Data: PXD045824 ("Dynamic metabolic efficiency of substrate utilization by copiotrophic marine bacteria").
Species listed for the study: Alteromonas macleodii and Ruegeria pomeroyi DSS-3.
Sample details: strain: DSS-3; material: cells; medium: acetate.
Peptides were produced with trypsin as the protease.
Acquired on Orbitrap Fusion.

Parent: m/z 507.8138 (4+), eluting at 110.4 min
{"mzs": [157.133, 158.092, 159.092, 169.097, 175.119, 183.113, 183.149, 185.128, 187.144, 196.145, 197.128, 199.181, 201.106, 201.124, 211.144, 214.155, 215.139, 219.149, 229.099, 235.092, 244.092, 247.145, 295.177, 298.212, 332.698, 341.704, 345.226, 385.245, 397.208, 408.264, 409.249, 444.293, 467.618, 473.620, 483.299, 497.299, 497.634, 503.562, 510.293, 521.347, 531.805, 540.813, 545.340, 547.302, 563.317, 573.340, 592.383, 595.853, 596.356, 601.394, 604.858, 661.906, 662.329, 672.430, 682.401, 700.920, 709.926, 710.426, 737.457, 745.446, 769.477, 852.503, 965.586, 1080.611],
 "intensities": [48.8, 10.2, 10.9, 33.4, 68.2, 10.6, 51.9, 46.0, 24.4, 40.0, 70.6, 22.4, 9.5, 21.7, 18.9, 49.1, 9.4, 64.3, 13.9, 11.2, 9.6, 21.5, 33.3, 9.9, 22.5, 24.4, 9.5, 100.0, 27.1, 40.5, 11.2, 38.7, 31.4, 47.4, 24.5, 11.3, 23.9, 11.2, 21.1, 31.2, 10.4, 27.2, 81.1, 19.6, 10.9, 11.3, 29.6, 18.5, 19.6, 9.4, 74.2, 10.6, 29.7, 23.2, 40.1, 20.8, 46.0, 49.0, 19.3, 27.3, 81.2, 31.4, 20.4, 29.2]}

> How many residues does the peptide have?
The peptide has 19 residues.

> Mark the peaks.
* 175.119 = y1 +R
* 345.226 = y3 +AV
* 444.293 = y4 +V
* 545.340 = y5 +T
* 682.401 = y6 +H
* 341.704 = y6++
* 852.503 = y8 +GL
* 965.586 = y9 +L
* 483.299 = y9++
* 1080.611 = y10 +D
* 540.813 = y10++
* 604.858 = y11++ +K
* 709.926 = y13++ +PI
* 473.620 = y13+++
* 745.446 = y14++ +A
* 497.299 = y14+++
* 158.092 = y1-NH3
* 332.698 = y6-H2O++
* 531.805 = y10-H2O++
* 595.853 = y11-H2O++
* 700.920 = y13-H2O++
* 295.177 = b3-H2O
* 408.264 = b4-H2O
* 409.249 = b4-NH3
* 521.347 = b5-H2O
* 592.383 = b6-H2O
* 214.155 = a2
* 503.562 = precursor-NH3++++
* 157.133 = int IA-CO
* 169.097 = int AP
* 183.113 = int TV-H2O
* 183.149 = int PI-CO
* 185.128 = int IA
* 201.124 = int TV
* 211.144 = int PI
* 298.212 = int IAL
* 596.356 = y11-H2O++ M+1
* 710.426 = y13++ M+1

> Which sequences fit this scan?
#1 QIALIAPIKDLGLHTVAVR [0.99]